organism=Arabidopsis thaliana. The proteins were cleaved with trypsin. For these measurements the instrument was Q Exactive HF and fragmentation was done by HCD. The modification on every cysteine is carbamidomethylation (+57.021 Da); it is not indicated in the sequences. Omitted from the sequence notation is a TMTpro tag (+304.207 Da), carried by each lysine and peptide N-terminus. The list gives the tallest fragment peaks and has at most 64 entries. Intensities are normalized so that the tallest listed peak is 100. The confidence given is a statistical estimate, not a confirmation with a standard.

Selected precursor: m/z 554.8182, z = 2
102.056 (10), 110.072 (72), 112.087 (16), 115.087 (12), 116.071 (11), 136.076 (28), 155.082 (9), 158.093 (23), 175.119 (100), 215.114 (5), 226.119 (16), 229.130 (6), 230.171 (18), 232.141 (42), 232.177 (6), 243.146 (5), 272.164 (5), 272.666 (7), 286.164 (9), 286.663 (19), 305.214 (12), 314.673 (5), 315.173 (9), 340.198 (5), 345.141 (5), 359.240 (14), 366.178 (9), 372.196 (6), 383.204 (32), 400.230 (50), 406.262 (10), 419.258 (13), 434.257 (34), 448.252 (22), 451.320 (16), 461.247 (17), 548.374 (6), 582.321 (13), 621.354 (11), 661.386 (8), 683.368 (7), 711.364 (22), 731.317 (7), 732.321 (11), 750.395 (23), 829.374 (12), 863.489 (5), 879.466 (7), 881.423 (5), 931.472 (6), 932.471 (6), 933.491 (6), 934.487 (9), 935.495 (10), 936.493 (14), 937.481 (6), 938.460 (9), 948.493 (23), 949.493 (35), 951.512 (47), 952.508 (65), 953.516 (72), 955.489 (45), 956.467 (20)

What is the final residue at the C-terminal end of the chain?
The residue is arginine (R).

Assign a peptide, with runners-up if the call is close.
TSQELAR
Chance of being right: 95%

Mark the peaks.
102.056 (Imm-E), 112.087 (Imm-R-NH3), 158.093 (y1-NH3), 175.119 (y1), 229.130 (y2-NH3), 305.214 (cleaved tag), 359.240 (y3), 406.262 (b1), 621.354 (b3), 750.395 (b4)

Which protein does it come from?
ISWI chromatin-remodeling complex ATPase CHR11 (CHR11, Q8RWY3), residues 990 to 996; the same sequence is also encoded elsewhere (other genes: 2).

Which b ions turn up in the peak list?
b1, b3 and b4.